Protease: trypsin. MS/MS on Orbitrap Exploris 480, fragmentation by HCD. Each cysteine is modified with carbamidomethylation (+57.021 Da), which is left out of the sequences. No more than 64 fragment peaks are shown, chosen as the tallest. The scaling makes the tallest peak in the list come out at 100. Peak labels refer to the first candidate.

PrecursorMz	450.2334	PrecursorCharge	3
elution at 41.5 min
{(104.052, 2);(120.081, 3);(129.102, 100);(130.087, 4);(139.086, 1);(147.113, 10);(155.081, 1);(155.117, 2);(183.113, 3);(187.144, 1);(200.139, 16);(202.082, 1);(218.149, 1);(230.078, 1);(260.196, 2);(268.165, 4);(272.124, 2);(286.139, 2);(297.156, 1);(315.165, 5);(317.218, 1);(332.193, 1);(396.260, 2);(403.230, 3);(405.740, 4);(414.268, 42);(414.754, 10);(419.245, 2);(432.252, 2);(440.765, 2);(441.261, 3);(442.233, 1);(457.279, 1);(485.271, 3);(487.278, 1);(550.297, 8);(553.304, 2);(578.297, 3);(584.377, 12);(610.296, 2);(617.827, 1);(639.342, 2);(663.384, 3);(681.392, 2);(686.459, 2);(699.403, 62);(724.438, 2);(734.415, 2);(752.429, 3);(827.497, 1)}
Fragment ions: 147.11 is y1 +K, 218.15 is y2 +A, 332.19 is y3 +N, 403.23 is y4 +A, 550.30 is y5 +F, 663.38 is y6 +I, 734.42 is y7 +A, 617.83 is y11++, 230.08 is b2 +ND, 129.10 is y1-H2O, 130.09 is y1-NH3, 315.17 is y3-NH3, 487.28 is y9-NH3++, 202.08 is a2, 120.08 is Imm-F
Interpretation: NDEQKAIFANAK (fairly high, 90%)
Modified residues: none; Bonds covered: 9 of 11; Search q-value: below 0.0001; Precursor neutral mass: 1347.678 Da; Order not shown by the fragments: E3-K5
Probably mixed in: AKDGIPGLK (2+, m/z 449.77): 200.14 is b2, 260.20 is y2, 317.22 is y3, 414.27 is y4, 485.27 is b5, 584.38 is y6, 639.34 is b7, 699.40 is y7, 752.43 is b8, 827.50 is y8